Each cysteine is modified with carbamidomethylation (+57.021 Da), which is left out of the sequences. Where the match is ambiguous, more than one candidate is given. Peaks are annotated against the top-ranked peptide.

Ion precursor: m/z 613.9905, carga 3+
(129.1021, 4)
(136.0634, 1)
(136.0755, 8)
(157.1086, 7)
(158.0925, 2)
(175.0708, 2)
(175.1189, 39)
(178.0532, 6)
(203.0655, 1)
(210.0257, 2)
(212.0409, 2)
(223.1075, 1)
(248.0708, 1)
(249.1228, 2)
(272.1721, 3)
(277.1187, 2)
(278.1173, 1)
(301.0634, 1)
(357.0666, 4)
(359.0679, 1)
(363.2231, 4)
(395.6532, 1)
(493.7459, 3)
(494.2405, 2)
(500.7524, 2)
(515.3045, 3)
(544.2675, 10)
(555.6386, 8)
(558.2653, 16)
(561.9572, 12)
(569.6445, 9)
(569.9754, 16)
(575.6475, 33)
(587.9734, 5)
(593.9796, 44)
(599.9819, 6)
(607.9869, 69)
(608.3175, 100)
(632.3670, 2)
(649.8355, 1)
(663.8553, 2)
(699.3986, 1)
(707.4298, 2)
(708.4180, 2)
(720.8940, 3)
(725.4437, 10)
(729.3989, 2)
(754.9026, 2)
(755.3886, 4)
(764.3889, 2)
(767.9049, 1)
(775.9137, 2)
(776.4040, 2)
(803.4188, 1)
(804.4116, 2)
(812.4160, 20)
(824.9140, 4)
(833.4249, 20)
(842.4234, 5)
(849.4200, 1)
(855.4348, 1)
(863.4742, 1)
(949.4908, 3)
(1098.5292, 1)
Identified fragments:
* 136.0755 = immonium Y
* 157.1086 = y1-18
* 158.0925 = y1-17
* 175.0708 = a2
* 175.1189 = y1
* 203.0655 = b2
* 363.2231 = y6^2+
* 493.7459 = b9^2+
* 515.3045 = y4
* 558.2653 = b10^2+
* 575.6475 = y15^3+
* 607.9869 = precursor-18^3+
* 608.3175 = precursor-17^3+
* 632.3670 = y10^2+
* 707.4298 = y6-18
* 708.4180 = y6-17
* 725.4437 = y6
* 729.3989 = y13-17^2+
* 755.3886 = b14^2+
* 824.9140 = b15-17^2+
* 833.4249 = b15^2+
Proposed peptides:
* DSYGGPPRREPLPSRR - good, 90%
PTMs: none
Chemical formula: C78H126N28O24
Calculated mass: 1838.9500 Da
Bond coverage: 8 of 15
Order not fixed by the main ion series: Y3-P6, P7-R9, P11-L12, P13-S14

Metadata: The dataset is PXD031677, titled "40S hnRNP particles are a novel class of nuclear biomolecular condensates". The sample material stems from Homo sapiens. Enzymatic digestion was performed using trypsin.